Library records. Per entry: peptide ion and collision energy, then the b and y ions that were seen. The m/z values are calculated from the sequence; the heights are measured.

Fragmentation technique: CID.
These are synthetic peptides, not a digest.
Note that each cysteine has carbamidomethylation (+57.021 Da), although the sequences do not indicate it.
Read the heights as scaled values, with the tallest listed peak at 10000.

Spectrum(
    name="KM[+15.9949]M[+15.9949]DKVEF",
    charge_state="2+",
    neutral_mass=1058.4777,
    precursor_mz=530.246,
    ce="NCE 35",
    m_z=[166.086, 276.138, 295.129, 333.651, 383.185, 392.681, 394.197, 423.173, 447.707, 466.199, 522.292, 538.200, 637.319, 666.295, 765.363, 784.355, 894.406, 931.390],
    abundance=[600, 300, 1000, 300, 1200, 700, 600, 300, 10000, 3999, 2100, 1400, 900, 1801, 3000, 800, 500, 2900],
    label=["y1", "b2", "y2", "b5²⁺", "b6²⁺", "y6²⁺", "y3", "b3", "b7²⁺", "y7²⁺", "y4", "b4", "y5", "b5", "b6", "y6", "b7", "y7"]
)

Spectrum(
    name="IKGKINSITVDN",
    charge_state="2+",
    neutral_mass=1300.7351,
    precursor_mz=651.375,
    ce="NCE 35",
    m_z=[242.186, 248.088, 347.156, 427.303, 427.777, 448.204, 478.300, 527.835, 540.387, 561.288, 585.348, 594.833, 741.462, 762.363, 854.546, 955.594, 1054.662, 1060.563, 1169.689],
    abundance=[769, 769, 461, 769, 154, 1538, 615, 2769, 923, 308, 10000, 1077, 461, 154, 4153, 1230, 1230, 2461, 308],
    label=["b2", "y2", "y3", "b4", "b8²⁺", "y4", "b9²⁺", "b10²⁺", "b5", "y5", "b11²⁺", "y11²⁺", "b7", "y7", "b8", "b9", "b10", "y10", "b11"]
)

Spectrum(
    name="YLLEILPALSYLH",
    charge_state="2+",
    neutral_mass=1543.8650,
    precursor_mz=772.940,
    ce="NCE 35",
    m_z=[277.155, 390.239, 432.224, 519.256, 632.340, 634.866, 703.377, 745.449, 800.430, 913.539, 1026.598, 1113.655, 1155.641, 1268.725, 1389.803],
    abundance=[600, 400, 200, 2000, 2700, 900, 200, 5801, 10000, 5298, 2700, 200, 1300, 800, 100],
    label=["b2", "b3", "y3", "y4", "y5", "y11²⁺", "y6", "b6", "y7", "b8", "y9", "b10", "y10", "y11", "b12"]
)

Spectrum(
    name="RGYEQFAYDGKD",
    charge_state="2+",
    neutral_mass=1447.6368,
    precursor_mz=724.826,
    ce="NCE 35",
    m_z=[262.140, 319.161, 377.193, 391.185, 426.704, 434.188, 472.211, 506.236, 508.235, 536.733, 565.749, 594.259, 597.251, 618.264, 634.294, 646.775, 658.307, 668.289, 781.363, 815.357, 852.400, 943.416, 1015.463, 1072.458, 1130.490, 1187.512, 1292.543],
    abundance=[600, 2600, 500, 100, 100, 1500, 100, 1801, 200, 300, 500, 500, 2000, 600, 2300, 400, 5801, 2700, 3000, 800, 6299, 700, 6899, 900, 10000, 4700, 200],
    label=["y2", "y3", "b3", "b6²⁺", "b7²⁺", "y4", "y8²⁺", "b4", "b8²⁺", "y9²⁺", "b9²⁺", "b10²⁺", "y5", "y10²⁺", "b5", "y11²⁺", "b11²⁺", "y6", "b6", "y7", "b7", "y8", "b8", "y9", "b9", "b10", "y11"]
)

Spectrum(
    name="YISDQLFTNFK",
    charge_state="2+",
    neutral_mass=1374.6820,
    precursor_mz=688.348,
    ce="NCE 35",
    m_z=[277.155, 294.181, 364.187, 385.216, 408.224, 449.245, 479.214, 506.759, 509.272, 550.275, 607.272, 656.340, 720.356, 769.424, 867.425, 897.483, 968.472, 1012.510, 1082.515, 1099.542, 1212.626, 1229.584],
    abundance=[1530, 471, 471, 118, 706, 118, 1647, 235, 2354, 823, 2588, 5176, 823, 2118, 1059, 2705, 353, 1530, 588, 10000, 353, 706],
    label=["b2", "y2", "b3", "y6²⁺", "y3", "y7²⁺", "b4", "y8²⁺", "y4", "y9²⁺", "b5", "y5", "b6", "y6", "b7", "y7", "b8", "y8", "b9", "y9", "y10", "b10"]
)

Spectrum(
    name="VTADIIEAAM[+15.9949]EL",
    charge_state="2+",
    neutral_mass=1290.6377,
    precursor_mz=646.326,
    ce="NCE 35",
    m_z=[201.123, 261.145, 387.187, 408.180, 479.217, 500.271, 550.254, 613.356, 679.297, 742.398, 792.381, 813.435, 884.472, 905.465, 1020.492, 1031.508, 1091.529, 1160.550],
    abundance=[100, 500, 600, 3401, 4099, 3899, 5200, 8799, 10000, 5000, 5498, 4399, 3401, 600, 300, 1899, 200, 1700],
    label=["b2", "y2", "b4", "y3", "y4", "b5", "y5", "b6", "y6", "b7", "y7", "b8", "b9", "y8", "y9", "b10", "y10", "b11"]
)

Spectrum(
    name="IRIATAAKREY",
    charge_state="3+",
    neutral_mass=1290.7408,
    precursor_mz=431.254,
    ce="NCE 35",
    m_z=[135.600, 182.081, 270.192, 278.184, 298.164, 313.703, 333.682, 369.201, 383.277, 413.269, 419.725, 454.314, 455.243, 467.225, 491.319, 511.785, 555.361, 589.836, 595.320, 626.398, 666.357, 697.436, 737.394, 838.442],
    abundance=[2000, 1000, 1500, 1000, 2000, 500, 10000, 5498, 1000, 2000, 3999, 3501, 1500, 6001, 2000, 4500, 7998, 500, 10000, 8501, 8501, 3501, 2500, 500],
    label=["b2²⁺", "y1", "b2", "b5²⁺", "y4²⁺", "b6²⁺", "y5²⁺", "y6²⁺", "b3", "b8²⁺", "y7²⁺", "b4", "y8²⁺", "y3", "b9²⁺", "y9²⁺", "b5", "y10²⁺", "y4", "b6", "y5", "b7", "y6", "y7"]
)

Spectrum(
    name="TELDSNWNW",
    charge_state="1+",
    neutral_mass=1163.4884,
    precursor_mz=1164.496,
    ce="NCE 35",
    m_z=[459.209, 505.219, 546.241, 619.262, 660.284, 706.294, 821.321, 846.363, 934.405, 960.406],
    abundance=[549, 769, 439, 989, 2087, 1208, 1208, 10000, 5054, 8350],
    label=["b4", "y3", "b5", "y4", "b6", "y5", "y6", "b7", "y7", "b8"]
)

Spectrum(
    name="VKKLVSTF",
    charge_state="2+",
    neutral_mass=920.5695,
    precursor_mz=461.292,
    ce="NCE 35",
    m_z=[166.086, 228.171, 267.134, 284.713, 328.229, 347.710, 354.166, 356.266, 378.753, 411.758, 453.234, 469.350, 566.318, 568.418, 655.450, 694.413, 756.498, 822.508],
    abundance=[3000, 1899, 2100, 100, 800, 700, 1600, 900, 3201, 4500, 3899, 1400, 700, 6299, 1899, 10000, 2600, 1100],
    label=["y1", "b2", "y2", "b5²⁺", "b6²⁺", "y6²⁺", "y3", "b3", "b7²⁺", "y7²⁺", "y4", "b4", "y5", "b5", "b6", "y6", "b7", "y7"]
)

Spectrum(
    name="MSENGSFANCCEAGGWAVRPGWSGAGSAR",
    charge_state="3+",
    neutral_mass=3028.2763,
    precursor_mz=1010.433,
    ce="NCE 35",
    m_z=[348.122, 390.210, 396.193, 424.704, 461.247, 462.165, 473.230, 518.268, 551.281, 600.815, 605.300, 606.219, 636.334, 729.373, 753.287, 757.884, 791.379, 821.914, 824.324, 848.401, 886.435, 938.367, 945.454, 966.450, 1042.922, 1046.465, 1091.449, 1098.398, 1101.555, 1103.487, 1139.005, 1200.623, 1212.540, 1256.515, 1258.429, 1271.660, 1284.566, 1285.026, 1320.544, 1341.588, 1349.055, 1387.471, 1392.571, 1406.109, 1428.090, 1449.625, 1457.740, 1458.508, 1572.551, 1928.736],
    abundance=[204, 204, 102, 204, 204, 204, 204, 408, 2449, 1224, 510, 204, 2551, 816, 306, 919, 204, 2856, 816, 306, 2142, 2142, 3774, 3572, 1224, 4795, 306, 306, 306, 10000, 9795, 510, 7754, 2856, 306, 510, 5000, 2041, 510, 2449, 510, 510, 1224, 612, 510, 510, 408, 510, 204, 204],
    label=["b3", "y4", "y8²⁺", "y9²⁺", "y5", "b4", "y10²⁺", "y6", "y11²⁺", "y12²⁺", "y7", "b6", "y13²⁺", "y14²⁺", "b7", "y15²⁺", "y8", "y17²⁺", "b8", "y9", "y18²⁺", "b9", "y10", "y19²⁺", "b19²⁺", "y20²⁺", "b20²⁺", "b10", "y11", "y21²⁺", "y22²⁺", "y12", "y23²⁺", "b23²⁺", "b11", "y13", "y25²⁺", "b24²⁺", "b25²⁺", "y26²⁺", "b26²⁺", "b12", "b27²⁺", "y27²⁺", "b28²⁺", "y28²⁺", "y14", "b13", "b15", "b18"]
)

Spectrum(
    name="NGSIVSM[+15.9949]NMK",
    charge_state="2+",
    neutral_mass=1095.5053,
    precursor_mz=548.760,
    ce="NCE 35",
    m_z=[172.072, 259.104, 363.170, 372.188, 419.712, 463.228, 471.256, 491.738, 539.232, 558.288, 626.264, 705.324, 725.332, 838.416, 925.448, 950.407],
    abundance=[330, 879, 220, 1208, 439, 2747, 1868, 769, 10000, 220, 5493, 110, 7031, 2307, 549, 439],
    label=["b2", "b3", "y6²⁺", "b4", "y7²⁺", "y8²⁺", "b5", "y9²⁺", "y4", "b6", "y5", "b7", "y6", "y7", "y8", "b9"]
)